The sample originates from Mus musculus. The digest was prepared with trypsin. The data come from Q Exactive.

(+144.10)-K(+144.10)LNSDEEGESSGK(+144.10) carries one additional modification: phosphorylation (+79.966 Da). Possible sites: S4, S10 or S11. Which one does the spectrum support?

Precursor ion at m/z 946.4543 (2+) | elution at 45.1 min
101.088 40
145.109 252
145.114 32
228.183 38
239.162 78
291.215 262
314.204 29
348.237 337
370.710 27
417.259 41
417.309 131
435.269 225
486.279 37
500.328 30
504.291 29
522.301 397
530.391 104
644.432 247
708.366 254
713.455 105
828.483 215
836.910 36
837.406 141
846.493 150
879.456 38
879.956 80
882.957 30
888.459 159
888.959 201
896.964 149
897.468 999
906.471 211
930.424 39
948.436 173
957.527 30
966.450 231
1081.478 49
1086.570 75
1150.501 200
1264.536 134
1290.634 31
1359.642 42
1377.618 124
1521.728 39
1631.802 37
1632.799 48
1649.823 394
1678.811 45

The modified residue is S4: (+144.10)-K(+144.10)LNS(+79.97)DEEGESSGK(+144.10). Ion evidence (y4 at 522.301, y6 at 708.366 and y8 at 966.450) fits S4, not S10. y4 at 522.301, y6 at 708.366 and y8 at 966.450 can be explained by S4 but not by S11.

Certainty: 0.99
Interpreted peaks: 145.109 [intact tag], 291.215 [y1], 348.237 [y2], 417.259 [y3-H2O], 417.309 [b1], 435.269 [y3], 504.291 [y4-H2O], 522.301 [y4], 530.391 [b2], 644.432 [b3], 708.366 [y6], 713.455 [b4-H3PO4], 828.483 [b5-H3PO4], 837.406 [y7], 897.468 [p-H3PO4²⁺], 948.436 [y8-H2O], 957.527 [b6-H3PO4], 966.450 [y8], 1081.478 [y9], 1086.570 [b7-H3PO4], 1150.501 [y10-H3PO4], 1264.536 [y11-H3PO4], 1377.618 [y12-H3PO4]